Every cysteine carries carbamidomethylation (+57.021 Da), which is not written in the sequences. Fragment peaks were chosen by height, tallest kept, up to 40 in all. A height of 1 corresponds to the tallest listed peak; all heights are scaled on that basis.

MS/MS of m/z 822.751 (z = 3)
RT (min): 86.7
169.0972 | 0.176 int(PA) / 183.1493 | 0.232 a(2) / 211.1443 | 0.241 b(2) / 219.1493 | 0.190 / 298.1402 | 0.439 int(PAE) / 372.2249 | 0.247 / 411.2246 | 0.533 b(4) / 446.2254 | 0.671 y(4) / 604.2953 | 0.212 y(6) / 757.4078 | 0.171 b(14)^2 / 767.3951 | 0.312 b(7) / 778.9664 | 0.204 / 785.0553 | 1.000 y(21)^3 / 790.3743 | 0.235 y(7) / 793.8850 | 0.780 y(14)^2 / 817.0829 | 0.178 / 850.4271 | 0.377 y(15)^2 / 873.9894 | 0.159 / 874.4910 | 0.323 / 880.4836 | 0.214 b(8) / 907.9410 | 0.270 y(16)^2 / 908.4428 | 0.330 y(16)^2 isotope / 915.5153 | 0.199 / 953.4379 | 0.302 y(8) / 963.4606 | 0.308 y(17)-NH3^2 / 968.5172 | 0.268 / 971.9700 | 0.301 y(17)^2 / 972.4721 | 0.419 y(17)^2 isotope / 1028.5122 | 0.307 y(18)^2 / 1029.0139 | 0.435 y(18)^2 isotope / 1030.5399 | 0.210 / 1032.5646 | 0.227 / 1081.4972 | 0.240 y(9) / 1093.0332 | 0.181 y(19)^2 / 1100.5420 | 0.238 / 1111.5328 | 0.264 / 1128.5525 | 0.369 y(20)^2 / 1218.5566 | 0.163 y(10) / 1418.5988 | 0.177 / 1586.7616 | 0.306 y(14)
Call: LPAELQDLPGLTHQYWSAPSDK
Est. probability: 99%
Theoretical neutral mass: 2465.2227 Da
Bond coverage: 14 of 21
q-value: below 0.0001
Measured neutral mass: 2465.231 Da
Residues whose order the peaks leave open: P9-T12, S17-A18, P19-K22

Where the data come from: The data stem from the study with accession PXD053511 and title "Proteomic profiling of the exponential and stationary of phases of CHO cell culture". This sample is of Cricetulus griseus origin. Recorded for this sample: strain: CHO-K1GS (non-antibody producing); material: cell pellet; medium: CD FortiCHO with 4 mM L-glutamine; treatment: cycloheximide before harvest; dose: 100 µg/ml for 5 min; time: 96 h (exponential phase). Proteins were cut into peptides with trypsin. Fragmentation by HCD; spectra measured on Orbitrap Eclipse.